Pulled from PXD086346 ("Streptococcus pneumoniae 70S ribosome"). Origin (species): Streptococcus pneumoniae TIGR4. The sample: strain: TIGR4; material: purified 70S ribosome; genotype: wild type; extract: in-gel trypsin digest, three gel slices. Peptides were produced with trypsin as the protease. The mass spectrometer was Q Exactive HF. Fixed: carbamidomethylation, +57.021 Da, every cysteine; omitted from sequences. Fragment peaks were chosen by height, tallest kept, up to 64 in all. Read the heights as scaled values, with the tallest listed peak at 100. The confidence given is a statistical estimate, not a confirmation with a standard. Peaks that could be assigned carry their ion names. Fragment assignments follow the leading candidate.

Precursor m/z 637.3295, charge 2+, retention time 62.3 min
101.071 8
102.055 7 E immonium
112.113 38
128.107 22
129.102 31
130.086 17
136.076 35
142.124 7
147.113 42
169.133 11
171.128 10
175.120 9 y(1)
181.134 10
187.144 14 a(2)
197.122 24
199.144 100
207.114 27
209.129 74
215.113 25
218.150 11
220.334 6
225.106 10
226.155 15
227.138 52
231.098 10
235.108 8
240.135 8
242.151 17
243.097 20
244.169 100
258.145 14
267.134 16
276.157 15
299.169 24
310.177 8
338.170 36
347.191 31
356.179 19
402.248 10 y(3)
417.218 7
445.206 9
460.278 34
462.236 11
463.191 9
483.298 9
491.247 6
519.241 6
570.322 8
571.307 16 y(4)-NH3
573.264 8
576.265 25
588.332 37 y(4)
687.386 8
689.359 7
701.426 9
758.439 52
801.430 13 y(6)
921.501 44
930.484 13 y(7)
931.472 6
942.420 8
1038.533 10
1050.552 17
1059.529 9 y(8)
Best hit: LTEENVWNIR
Estimated confidence: 0.90
Mods: none; Molecular formula: C56H88N16O18; Calculated mass: 1272.6463 Da; Precursor error: -1.4 ppm; Bonds covered: 6 of 9; Protein match: Energy-coupling factor transporter ATP-binding protein EcfA1 (ecfA1, Q97N50); Protein positions: 71-80; Protein's organism: Streptococcus pneumoniae